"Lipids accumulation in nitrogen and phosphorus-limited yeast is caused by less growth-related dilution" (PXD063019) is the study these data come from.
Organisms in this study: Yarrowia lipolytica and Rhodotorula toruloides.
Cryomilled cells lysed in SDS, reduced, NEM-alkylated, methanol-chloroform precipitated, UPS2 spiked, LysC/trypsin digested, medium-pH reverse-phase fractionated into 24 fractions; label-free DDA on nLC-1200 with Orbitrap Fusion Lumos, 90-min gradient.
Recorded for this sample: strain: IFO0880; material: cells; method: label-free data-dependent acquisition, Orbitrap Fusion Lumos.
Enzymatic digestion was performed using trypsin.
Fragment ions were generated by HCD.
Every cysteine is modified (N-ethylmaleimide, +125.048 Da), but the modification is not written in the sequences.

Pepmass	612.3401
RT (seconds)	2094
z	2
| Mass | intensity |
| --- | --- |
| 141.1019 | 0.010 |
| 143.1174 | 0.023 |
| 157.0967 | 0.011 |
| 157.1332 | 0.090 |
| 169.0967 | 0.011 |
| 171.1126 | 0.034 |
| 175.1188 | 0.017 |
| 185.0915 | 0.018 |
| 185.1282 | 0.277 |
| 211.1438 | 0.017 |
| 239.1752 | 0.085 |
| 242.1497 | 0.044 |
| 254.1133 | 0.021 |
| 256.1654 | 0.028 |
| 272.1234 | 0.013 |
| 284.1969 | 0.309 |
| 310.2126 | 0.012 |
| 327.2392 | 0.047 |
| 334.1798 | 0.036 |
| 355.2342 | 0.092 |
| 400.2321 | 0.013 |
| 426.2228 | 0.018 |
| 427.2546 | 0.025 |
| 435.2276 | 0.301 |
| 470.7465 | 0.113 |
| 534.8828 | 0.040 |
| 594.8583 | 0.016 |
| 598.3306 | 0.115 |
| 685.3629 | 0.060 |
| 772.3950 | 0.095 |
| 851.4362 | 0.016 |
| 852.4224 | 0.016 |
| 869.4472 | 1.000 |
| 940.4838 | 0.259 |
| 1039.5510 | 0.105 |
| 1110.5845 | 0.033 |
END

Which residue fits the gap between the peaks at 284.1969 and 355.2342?
With a residue mass of 71.0371, alanine (A) matches the gap of 71.0373.

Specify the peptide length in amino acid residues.
The peptide has 13 residues.

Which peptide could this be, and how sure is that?
1) IAVAPSSPTGPAR - very high

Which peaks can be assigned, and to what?
y9 (869.4472), b3 (284.1969), y9++ (435.2276), b2 (185.1282), y10 (940.4838), y6 (598.3306), y10++ (470.7465), y11 (1039.5510), y8 (772.3950), b4 (355.2342), a2 (157.1332), y7 (685.3629), a4 (327.2392), AVA internal (242.1497), y7-H2O++ (334.1798), AV internal (171.1126), y12 (1110.5845), AV-CO internal (143.1174), PSS-H2O internal (254.1133), PS internal (185.0915), y9-H2O++ (426.2228), y1 (175.1188), y9-NH3 (852.4224), y9-H2O (851.4362), PSS internal (272.1234), y4 (400.2321), AP internal (169.0967), PS-CO internal (157.0967), AP-CO internal (141.1019)

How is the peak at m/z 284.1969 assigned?
Ion b3 is the peak at m/z 284.1969: the first 3 residues (IAV), charge 1+.